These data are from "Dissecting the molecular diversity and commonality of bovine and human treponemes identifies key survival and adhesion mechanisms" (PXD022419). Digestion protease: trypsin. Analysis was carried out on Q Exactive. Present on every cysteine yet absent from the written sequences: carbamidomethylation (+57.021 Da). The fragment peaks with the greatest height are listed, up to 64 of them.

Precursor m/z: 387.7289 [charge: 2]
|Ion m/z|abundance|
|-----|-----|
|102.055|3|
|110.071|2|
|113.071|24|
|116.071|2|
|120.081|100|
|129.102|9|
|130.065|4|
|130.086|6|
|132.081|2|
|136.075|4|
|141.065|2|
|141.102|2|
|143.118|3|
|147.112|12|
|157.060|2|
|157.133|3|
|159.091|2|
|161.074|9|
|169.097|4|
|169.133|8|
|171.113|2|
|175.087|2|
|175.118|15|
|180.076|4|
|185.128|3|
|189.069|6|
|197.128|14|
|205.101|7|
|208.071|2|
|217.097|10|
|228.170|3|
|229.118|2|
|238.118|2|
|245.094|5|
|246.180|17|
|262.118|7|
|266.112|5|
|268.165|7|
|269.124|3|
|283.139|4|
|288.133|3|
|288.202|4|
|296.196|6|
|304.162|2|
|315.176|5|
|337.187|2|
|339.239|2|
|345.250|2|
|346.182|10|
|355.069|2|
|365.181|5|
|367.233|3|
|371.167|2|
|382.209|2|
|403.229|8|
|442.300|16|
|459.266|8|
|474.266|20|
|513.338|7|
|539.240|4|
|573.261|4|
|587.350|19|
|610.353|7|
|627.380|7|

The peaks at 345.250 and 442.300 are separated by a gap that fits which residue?
With a residue mass of 97.053, proline (P) matches the gap of 97.050.

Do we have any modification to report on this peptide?
No, none.

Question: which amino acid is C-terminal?
K, that is, lysine.

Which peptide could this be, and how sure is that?
FNAPVVK (confidence 0.99)

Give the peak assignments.
120.081 [immonium F] | 129.102 [y1-H2O] | 130.086 [y1-NH3] | 147.112 [y1] | 228.170 [y2-H2O] | 245.094 [b2-NH3] | 246.180 [y2] | 262.118 [b2] | 268.165 [internal-APV] | 283.139 [internal-NAP] | 296.196 [internal-PVV] | 345.250 [y3] | 367.233 [internal-APVV] | 382.209 [internal-NAPV] | 442.300 [y4] | 513.338 [y5] | 610.353 [y6-NH3] | 627.380 [y6]

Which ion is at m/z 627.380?
The peak at m/z 627.380 is y6: the last 6 residues (NAPVVK), charge 1+.

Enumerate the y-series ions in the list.
y1, y2, y3, y4, y5 and y6.